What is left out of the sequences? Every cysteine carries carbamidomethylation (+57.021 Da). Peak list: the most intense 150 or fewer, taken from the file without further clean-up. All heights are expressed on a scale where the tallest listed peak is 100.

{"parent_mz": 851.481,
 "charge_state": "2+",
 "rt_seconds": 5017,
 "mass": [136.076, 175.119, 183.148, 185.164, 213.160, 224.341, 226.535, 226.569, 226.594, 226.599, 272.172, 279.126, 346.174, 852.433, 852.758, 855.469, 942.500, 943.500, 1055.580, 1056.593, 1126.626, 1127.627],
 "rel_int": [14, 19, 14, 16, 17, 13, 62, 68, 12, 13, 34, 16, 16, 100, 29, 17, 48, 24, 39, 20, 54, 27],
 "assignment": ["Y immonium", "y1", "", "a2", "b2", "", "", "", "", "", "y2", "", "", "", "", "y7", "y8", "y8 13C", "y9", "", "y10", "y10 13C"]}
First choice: LVYSIALSNEINIPR (moderate, 80%); or LVYSIAISNEINIPR (very weak, 20%)
Precursor neutral mass: 1700.947 Da

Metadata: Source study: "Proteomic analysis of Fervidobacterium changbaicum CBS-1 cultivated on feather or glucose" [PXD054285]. The sample derives from Fervidobacterium changbaicum. Experimental condition: strain: CBS-1; genome: CP026721. Proteolysis: trypsin. These spectra were measured on Orbitrap Exploris 480.